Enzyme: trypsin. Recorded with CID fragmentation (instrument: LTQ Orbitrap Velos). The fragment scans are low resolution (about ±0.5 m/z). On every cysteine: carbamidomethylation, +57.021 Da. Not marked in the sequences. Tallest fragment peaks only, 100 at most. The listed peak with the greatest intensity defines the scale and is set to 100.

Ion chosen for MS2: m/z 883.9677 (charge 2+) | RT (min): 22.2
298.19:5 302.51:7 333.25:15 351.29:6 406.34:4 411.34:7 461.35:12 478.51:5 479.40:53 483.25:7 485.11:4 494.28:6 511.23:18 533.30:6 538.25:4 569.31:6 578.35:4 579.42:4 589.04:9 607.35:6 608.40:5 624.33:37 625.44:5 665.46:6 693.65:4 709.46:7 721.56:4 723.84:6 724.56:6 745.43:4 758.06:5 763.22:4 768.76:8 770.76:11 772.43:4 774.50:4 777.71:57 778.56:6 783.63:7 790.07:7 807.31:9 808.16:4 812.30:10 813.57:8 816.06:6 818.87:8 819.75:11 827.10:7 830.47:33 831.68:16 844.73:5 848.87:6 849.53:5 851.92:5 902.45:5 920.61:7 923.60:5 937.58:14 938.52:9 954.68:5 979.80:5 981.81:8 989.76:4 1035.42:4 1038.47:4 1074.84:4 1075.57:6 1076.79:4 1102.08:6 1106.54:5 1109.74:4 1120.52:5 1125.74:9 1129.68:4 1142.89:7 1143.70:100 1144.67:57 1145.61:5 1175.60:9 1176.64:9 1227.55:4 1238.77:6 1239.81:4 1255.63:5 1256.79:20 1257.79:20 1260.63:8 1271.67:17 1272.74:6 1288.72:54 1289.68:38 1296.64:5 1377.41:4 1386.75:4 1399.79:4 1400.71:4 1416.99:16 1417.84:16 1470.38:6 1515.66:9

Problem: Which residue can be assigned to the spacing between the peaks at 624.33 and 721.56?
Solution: Here the gap is 97.23, a match for proline (P) with its residue mass of 97.05.

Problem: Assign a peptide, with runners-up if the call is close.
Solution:
#1 NVHCLPTDTHLPLNK(+8), 99%

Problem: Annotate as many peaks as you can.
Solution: 479.40 is y4; 830.47 is y7; 1143.70 is y10; 1256.79 is y11; 1416.99 is y12; 777.71 is y13²⁺; 351.29 is b3; 511.23 is b4; 624.33 is b5; 721.56 is b6; 937.58 is b8; 1038.47 is b9; 1175.60 is b10; 1288.72 is b11; 461.35 is y4-H2O; 813.57 is y7-NH3; 1125.74 is y10-H2O; 1238.77 is y11-H2O; 1399.79 is y12-NH3; 333.25 is b3-H2O; 494.28 is b4-NH3; 607.35 is b5-NH3; 1271.67 is b11-NH3; 483.25 is a4; 625.44 is b5+i; 938.52 is b8+i; 1144.67 is y10+i; 1257.79 is y11+i; 1272.74 is b11-NH3+i; 1289.68 is b11+i; 1400.71 is y12-NH3+i; 1417.84 is y12+i

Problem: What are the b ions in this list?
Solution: b3, b4, b5, b6, b8, b9, b10 and b11.

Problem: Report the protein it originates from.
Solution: Methylcytosine dioxygenase TET1 (Tet1, Q3URK3), residues 747 to 761.

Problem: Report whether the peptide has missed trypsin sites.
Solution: None present.